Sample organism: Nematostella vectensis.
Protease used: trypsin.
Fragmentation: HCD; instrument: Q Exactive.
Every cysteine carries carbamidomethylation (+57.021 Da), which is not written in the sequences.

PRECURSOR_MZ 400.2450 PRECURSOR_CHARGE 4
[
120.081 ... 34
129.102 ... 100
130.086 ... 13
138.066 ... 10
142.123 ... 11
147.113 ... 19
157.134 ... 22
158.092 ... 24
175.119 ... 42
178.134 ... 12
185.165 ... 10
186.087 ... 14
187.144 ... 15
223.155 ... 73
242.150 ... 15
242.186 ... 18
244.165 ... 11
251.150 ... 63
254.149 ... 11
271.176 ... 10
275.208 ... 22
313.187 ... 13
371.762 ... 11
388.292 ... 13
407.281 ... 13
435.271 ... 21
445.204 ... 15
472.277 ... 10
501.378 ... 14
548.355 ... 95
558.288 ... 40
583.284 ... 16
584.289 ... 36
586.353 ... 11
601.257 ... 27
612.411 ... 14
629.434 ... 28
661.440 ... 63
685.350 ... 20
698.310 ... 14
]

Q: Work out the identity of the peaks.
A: 147.113 y1; 275.208 y2; 388.292 y3; 501.378 y4; 629.434 y5; 371.762 y6++; 407.281 y7++; 242.186 b2; 558.288 b6; 129.102 y1-H2O; 130.086 y1-NH3; 612.411 y5-NH3; 313.187 int(AIQ)

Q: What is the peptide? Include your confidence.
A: LKGSGDLNAIQIIKK - 99%

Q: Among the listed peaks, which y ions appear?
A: y1, y2, y3, y4, y5, y6 and y7.

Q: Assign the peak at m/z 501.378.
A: The signal at m/z 501.378 is annotated y4: the last 4 residues (IIKK), charge 1+.

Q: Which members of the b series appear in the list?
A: b2 and b6.